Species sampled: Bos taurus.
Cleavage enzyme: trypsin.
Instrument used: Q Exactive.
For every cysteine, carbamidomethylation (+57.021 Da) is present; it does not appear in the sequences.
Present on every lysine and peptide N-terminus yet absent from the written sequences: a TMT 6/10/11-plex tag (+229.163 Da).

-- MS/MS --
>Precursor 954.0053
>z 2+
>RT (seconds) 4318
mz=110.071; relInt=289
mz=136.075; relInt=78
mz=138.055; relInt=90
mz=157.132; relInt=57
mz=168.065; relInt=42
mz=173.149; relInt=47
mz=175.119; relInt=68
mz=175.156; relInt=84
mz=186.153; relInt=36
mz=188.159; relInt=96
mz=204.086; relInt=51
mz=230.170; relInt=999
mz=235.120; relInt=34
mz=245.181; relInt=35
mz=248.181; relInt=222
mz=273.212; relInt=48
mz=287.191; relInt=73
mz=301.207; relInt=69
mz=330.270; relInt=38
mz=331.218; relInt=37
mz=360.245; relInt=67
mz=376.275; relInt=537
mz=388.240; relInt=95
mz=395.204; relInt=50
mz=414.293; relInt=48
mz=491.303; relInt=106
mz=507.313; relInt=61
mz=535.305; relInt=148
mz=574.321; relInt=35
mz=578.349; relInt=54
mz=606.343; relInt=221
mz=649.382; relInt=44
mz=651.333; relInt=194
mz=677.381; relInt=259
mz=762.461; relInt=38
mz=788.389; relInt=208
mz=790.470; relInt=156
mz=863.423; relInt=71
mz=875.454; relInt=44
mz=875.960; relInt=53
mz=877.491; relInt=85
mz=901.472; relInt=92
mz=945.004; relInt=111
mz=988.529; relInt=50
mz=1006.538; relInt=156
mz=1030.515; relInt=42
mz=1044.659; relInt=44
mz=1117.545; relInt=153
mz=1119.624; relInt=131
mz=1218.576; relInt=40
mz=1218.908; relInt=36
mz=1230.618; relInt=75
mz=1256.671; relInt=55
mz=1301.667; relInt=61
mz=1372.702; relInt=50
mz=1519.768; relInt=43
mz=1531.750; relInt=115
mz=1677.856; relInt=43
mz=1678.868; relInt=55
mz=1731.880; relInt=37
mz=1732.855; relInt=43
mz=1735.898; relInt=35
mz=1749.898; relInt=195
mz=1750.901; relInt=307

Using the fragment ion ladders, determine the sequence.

Neutral precursor mass: 1905.996 Da, from m/z 954.0053 at charge 2+.

Beginning at water plus a proton (19.018), read the y ions from the C-terminus:
y1 376.275: +357.257 = K(+229.16)
y2 491.303: +115.028 = D
y3 651.333: +160.030 = C(+57.02)
y4 788.389: +137.056 = H
y5 901.472: +113.083 = L/I
y6 1030.515: +129.043 = E
y7 1117.545: +87.030 = S
y8 1230.618: +113.073 = L/I
y9 1301.667: +71.049 = A
y10 1372.702: +71.035 = A
y11 1519.768: +147.066 = F
Last y ion to MH+: 387.24 = a mass that would fit A + S, or G + T, after taking off the terminal +229.16

Take a proton (1.007) as the start and read the b series from the N-terminus:
b1 287.191: +286.184 = G with the terminal +229.16
b2 388.240: +101.049 = T
b3 535.305: +147.065 = F
b4 606.343: +71.038 = A
b5 677.381: +71.038 = A
b6 790.470: +113.089 = L/I
b7 877.491: +87.021 = S
b8 1006.538: +129.047 = E
b9 1119.624: +113.086 = L/I
b10 1256.671: +137.047 = H
Last b -> MH+ - H2O (whole peptide): 632.32 = a gap that this step does not resolve

The spectrum matches GTFAALSELHCDK, whose calculated mass is 1906.002 Da. These steps cannot tell L from I.

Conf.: very high
Fragment annotation: imm H (110.071), cleaved tag (230.170), b1 (287.191), a2 (360.245), y1 (376.275), b2 (388.240), y2 (491.303), a3 (507.313), b3 (535.305), a4 (578.349), b4 (606.343), a5 (649.382), y3 (651.333), b5 (677.381), y4 (788.389), b6 (790.470), b7 (877.491), y5 (901.472), precursor-H2O²⁺ (945.004), b8-H2O (988.529), b8 (1006.538), y6 (1030.515), y7 (1117.545), b9 (1119.624), y8 (1230.618), b10 (1256.671), y9 (1301.667), y10 (1372.702), y11 (1519.768), b12 (1531.750)